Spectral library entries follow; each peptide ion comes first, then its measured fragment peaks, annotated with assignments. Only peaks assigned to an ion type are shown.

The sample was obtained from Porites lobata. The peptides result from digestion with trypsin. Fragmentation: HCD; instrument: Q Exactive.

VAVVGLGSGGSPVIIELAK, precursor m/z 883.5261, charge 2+
129.1023 5 y1-H2O
143.1179 12 a2
147.1128 7 y1
171.1128 52 b2
201.1232 15 y2-NH3
218.1498 10 y2
228.1342 10 GLG internal
256.1652 12 VVG internal
270.1811 100 b3
310.2122 5 PVI internal
327.2025 44 AVVG internal
331.2336 8 y3
341.2542 17 a4
369.2498 19 b4
398.2761 13 a5
423.2964 6 PVII internal
426.2713 20 b5
460.2762 22 y4
511.3603 8 a6
539.3559 10 b6
573.3599 18 y5
686.4448 9 y6
969.5979 10 y9
1026.6190 20 y10
1083.6407 40 y11
1170.6729 34 y12
1209.6820 8 y13-H2O
1227.6942 96 y13
1340.7814 20 y14
1379.7910 6 y15-H2O
1397.8007 48 y15
1496.8673 8 y16
Reliability: 99%

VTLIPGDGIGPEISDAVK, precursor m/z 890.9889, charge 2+
129.1024 3 y1-H2O
130.0862 2 y1-NH3
147.1128 5 y1
155.0815 2 PG internal
171.1127 1 GI internal
173.1287 2 a2
183.1128 13 b2-H2O
187.1441 1 TL-CO internal
197.1281 2 TL-H2O internal
199.1079 1 PE-CO internal
199.1805 10 LI-CO internal
201.1233 9 b2
215.1390 4 TL internal
227.1030 1 PE internal
227.1749 2 LI internal
228.1343 2 GIG internal
243.1339 1 EI internal
246.1810 2 y2
270.1083 6 PGD internal
284.1245 2 GPE internal
296.1967 100 b3-H2O
314.2072 30 b3
317.2182 2 y3
327.1299 5 PGDG internal
328.2228 5 TLI internal
399.2964 17 a4
427.2915 8 b4
432.2458 1 y4
440.2136 7 PGDGI internal
497.2358 1 PGDGIG internal
519.2773 4 y5
632.3627 2 y6
668.8426 2 y14-H2O^2+
677.8460 41 y14^2+
734.3884 4 y15^2+
858.4561 7 y8
915.4777 21 y9
1028.5598 2 y10
1085.5837 11 y11
1200.6083 3 y12
1257.6323 4 y13
1336.6742 4 y14-H2O
1354.6851 73 y14
1467.7692 1 y15
Reliability: 99%